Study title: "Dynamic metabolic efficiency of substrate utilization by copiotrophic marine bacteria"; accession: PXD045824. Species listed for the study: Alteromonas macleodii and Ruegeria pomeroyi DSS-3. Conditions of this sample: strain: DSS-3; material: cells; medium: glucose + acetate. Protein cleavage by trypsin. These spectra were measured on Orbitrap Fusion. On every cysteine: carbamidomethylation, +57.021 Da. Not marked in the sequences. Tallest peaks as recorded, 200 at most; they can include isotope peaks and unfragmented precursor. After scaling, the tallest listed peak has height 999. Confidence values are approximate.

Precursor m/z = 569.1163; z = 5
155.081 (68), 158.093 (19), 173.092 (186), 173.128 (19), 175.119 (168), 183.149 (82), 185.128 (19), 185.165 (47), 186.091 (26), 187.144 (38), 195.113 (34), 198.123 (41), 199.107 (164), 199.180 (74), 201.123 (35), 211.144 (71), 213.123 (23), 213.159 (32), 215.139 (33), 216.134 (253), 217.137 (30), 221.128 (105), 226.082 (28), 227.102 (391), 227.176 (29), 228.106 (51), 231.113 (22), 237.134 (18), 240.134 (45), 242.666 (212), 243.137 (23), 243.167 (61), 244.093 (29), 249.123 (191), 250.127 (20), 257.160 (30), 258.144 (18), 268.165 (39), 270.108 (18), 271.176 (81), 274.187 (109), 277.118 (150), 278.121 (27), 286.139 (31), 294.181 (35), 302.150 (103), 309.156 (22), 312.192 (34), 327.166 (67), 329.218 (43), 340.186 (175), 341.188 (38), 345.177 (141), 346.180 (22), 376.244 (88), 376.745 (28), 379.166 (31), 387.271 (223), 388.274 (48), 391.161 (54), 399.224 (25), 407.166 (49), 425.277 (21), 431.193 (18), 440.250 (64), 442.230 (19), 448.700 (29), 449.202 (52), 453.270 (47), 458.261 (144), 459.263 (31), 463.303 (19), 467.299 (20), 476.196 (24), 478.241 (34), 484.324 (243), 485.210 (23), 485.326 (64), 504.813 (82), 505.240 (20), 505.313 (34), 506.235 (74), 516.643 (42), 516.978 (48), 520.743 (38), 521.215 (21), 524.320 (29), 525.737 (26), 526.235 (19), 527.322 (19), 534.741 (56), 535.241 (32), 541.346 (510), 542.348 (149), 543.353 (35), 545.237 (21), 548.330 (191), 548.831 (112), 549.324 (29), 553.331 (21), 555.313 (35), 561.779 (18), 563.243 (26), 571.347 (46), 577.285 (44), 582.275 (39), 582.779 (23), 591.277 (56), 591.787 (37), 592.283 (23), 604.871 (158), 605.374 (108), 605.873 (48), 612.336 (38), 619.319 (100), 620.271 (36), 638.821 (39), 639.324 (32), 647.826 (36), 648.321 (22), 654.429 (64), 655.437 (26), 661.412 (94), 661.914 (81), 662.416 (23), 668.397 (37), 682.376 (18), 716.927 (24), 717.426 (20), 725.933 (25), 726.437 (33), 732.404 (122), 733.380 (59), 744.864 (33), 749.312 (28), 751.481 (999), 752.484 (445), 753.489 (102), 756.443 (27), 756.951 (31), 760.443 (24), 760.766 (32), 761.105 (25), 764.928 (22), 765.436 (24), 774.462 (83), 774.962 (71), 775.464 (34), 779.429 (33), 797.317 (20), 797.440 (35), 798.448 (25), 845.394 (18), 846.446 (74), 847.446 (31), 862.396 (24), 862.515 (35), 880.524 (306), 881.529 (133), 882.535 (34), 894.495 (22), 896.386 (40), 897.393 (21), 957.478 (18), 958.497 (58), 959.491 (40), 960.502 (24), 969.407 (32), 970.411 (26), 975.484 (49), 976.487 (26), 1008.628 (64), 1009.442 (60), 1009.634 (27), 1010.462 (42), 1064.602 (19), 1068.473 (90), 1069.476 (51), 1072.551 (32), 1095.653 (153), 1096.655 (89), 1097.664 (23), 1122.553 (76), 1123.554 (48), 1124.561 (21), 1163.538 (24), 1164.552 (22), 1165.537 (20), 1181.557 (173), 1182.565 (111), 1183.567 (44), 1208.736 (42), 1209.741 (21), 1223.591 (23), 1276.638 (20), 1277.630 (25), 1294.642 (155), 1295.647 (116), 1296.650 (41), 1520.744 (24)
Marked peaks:
- b2-H2O, 155.081
- y1-NH3, 158.093
- b2, 173.092
- int. IS-CO, 173.128
- y1, 175.119
- int. LP-CO, 183.149
- int. VL-CO, 185.165
- int. SK-H2O, 198.123
- int. PE-CO, 199.107
- int. LL-CO, 199.180
- int. IS, 201.123
- int. LP, 211.144
- int. VL, 213.159
- int. SK, 216.134
- int. SK M+1, 217.137
- int. TF-CO, 221.128
- int. EN-H2O, 226.082
- int. PE, 227.102
- int. LL, 227.176
- int. PE M+1, 228.106
- int. TF-H2O, 231.113
- int. HV, 237.134
- int. KE-H2O, 240.134
- y4^2, 242.666
- y4^2 M+1, 243.167
- int. EN, 244.093
- int. TF, 249.123
- int. TF M+1, 250.127
- y2-NH3, 257.160
- int. KE, 258.144
- int. PLG, 268.165
- int. PGD, 270.108
- y5^2, 271.176
- y2, 274.187
- int. FE, 277.118
- int. FE M+1, 278.121
- b3-H2O, 302.150
- int. SKE-H2O, 327.166
- int. ISK, 329.218
- int. LPE, 340.186
- int. LPE M+1, 341.188
- int. SKE, 345.177
- int. SKE M+1, 346.180
- y7^2, 376.244
- y7^2 M+1, 376.745
- y3, 387.271
- y3 M+1, 388.274
- int. FEN, 391.161
- int. PGDH, 407.166
- b4-H2O, 431.193
- int. SKEP, 442.230
- b4, 449.202
- int. LLPE, 453.270
- int. ISKE, 458.261
- int. ISKE M+1, 459.263
- int. HVLL, 463.303
- y4-NH3, 467.299
- y4, 484.324
- b9^2, 485.210
- y4 M+1, 485.326
- y9^2, 504.813
- y9^2 M+1, 505.313
- int. PGDHV, 506.235
- y14^3, 516.643
- y14^3 M+1, 516.978
- y5-NH3, 524.320
- b10-H2O^2, 525.737
- b10-H2O^2 M+1, 526.235
- b10^2, 534.741
- b10^2 M+1, 535.241
- y5, 541.346
- y5 M+1, 542.348
- y5 M+2, 543.353
- b5-H2O, 545.237
- y10^2, 548.330
- y10^2 M+1, 548.831
- b5, 563.243
- b11-H2O^2, 582.275
- b11-H2O^2 M+1, 582.779
- b11^2, 591.277
- y11^2, 604.871
- y11^2 M+1, 605.374
- y11^2 M+2, 605.873
- int. PGDHVL, 619.319
- b12-H2O^2, 638.821
- b12-H2O^2 M+1, 639.324
- b12^2, 647.826
- y6, 654.429
- y6 M+1, 655.437
- y12^2, 661.412
- y12^2 M+1, 661.914
- y12^2 M+2, 662.416
- int. PEIISK, 668.397
- y13-H2O^2, 716.927
- y13-H2O^2 M+1, 717.426
- y13^2, 725.933
- y13^2 M+1, 726.437
- y7, 751.481
- y7 M+1, 752.484
- y7 M+2, 753.489
- y21^3, 760.443
- y14^2, 774.462
- y14^2 M+1, 774.962
- y14^2 M+2, 775.464
- y8-H2O, 862.515
- y8, 880.524
- y8 M+1, 881.529
- y8 M+2, 882.535
- b9, 969.407
- b9 M+1, 970.411
- y9, 1008.628
- y9 M+1, 1009.634
- b10, 1068.473
- b10 M+1, 1069.476
- y10, 1095.653
- y10 M+1, 1096.655
- y10 M+2, 1097.664
- b11-H2O, 1163.538
- b11, 1181.557
- b11 M+1, 1182.565
- b11 M+2, 1183.567
- y11, 1208.736
- y11 M+1, 1209.741
- b12-H2O, 1276.638
- b12, 1294.642
- b12 M+1, 1295.647
- b12 M+2, 1296.650
- b14, 1520.744
Match: ATFENPGDHVLLPEIISKEPLGPLVR 99%
Mods: none
Molecular formula: C130H209N33O38
Precursor mass error: +0.5 ppm
Cleavages seen: 20 of 25
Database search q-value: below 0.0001
Organism: Ruegeria pomeroyi
Precursor neutral mass: 2840.545 Da